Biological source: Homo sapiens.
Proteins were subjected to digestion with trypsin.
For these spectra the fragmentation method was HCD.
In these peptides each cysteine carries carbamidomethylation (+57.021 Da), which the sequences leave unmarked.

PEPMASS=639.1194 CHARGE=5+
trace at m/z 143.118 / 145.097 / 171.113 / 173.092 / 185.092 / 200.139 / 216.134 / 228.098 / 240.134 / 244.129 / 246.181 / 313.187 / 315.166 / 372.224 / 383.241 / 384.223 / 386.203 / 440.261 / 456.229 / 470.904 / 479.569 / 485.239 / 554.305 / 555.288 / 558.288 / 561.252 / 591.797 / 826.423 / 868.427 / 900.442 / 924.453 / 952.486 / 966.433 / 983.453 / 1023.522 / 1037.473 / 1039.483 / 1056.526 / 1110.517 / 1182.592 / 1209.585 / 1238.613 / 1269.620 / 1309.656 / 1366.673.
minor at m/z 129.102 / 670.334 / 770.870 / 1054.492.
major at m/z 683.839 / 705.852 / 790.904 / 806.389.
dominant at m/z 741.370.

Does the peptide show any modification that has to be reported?
Yes, report deamidation on N25.

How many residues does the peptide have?
Its length is 33 residues.

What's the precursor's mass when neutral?
3190.561 Da, the result of (m/z minus 1.00728) times 5.

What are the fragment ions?
* 246.18 = y2+
* 383.24 = y3+
* 440.26 = y4+
* 554.31 = y5+
* 868.43 = y8+
* 983.45 = y9+
* 1054.49 = y10+
* 1182.59 = y11+
* 591.80 = y11++
* 1269.62 = y12+
* 1366.67 = y13+
* 683.84 = y13++
* 456.23 = y13+++
* 485.24 = y14+++
* 770.87 = y15++
* 806.39 = y16++
* 173.09 = b2+
* 244.13 = b3+
* 372.22 = b4+
* 558.29 = b6+
* 315.17 = b7++
* 386.20 = b9++
* 900.44 = b10+
* 670.33 = b14++
* 705.85 = b15++
* 470.90 = b15+++
* 741.37 = b16++
* 790.90 = b17++
* 826.42 = b18++
* 129.10 = y1-H2O+
* 966.43 = y9-NH3+
* 1037.47 = y10-NH3+
* 145.10 = a2+
* 216.13 = a3+
* 143.12 = internal-AV-CO
* 171.11 = internal-AV
* 185.09 = internal-SP
* 200.14 = internal-AK
* 313.19 = internal-PSK
* 384.22 = internal-PSKA

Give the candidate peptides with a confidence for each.
TAAKGEAAAERPGEAAVASSPSKAN[Deamidated]GQENGHVK (0.85); TAAKGEAAAERPGEAAVASSPSKANGQEN[Deamidated]GHVK (0.10)
These differ only in where the modification sits.

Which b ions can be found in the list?
b2, b3, b4, b6, b7, b9, b10, b14, b15, b16, b17 and b18.

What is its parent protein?
Myristoylated alanine-rich C-kinase substrate (MARCKS, P29966), residues 8 to 40.